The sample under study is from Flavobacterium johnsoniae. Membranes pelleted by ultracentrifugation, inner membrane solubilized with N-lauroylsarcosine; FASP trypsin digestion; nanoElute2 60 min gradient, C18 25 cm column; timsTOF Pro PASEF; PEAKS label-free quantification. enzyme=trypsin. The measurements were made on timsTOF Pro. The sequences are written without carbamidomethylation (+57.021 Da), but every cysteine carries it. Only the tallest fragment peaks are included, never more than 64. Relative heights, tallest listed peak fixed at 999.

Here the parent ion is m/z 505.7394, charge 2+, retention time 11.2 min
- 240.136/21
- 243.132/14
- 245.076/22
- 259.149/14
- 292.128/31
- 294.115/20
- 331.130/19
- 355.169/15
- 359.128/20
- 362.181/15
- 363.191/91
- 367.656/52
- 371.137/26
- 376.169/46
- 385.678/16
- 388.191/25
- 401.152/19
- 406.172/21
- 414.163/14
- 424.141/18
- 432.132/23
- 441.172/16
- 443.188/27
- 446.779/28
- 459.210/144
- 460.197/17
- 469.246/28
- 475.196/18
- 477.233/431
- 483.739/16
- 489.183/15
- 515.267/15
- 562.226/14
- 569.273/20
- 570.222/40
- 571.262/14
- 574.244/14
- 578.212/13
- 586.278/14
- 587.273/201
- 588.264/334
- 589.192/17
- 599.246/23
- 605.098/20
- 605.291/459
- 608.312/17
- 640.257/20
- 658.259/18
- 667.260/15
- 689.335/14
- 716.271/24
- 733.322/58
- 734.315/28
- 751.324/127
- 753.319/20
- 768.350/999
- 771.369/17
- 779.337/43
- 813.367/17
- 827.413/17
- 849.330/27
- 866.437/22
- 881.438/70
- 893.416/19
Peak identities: 363.19 [y3] | 477.23 [y4] | 605.29 [y5] | 768.35 [y6] | 881.44 [y7] | 243.13 [b2] | 460.20 [y4-NH3] | 587.27 [y5-H2O] | 588.26 [y5-NH3] | 751.32 [y6-NH3] | 376.17 [y6-NH3++] | 388.19 [b3-H2O] | 292.13 [YQ internal] | 406.17 [YQN internal]
Best match: ELYQNSEK 0.99
Chemical formula: C43H67N11O17
Mass error: -7.3 ppm
Explained intensity: 71%
Order not shown by the fragments: S6-K8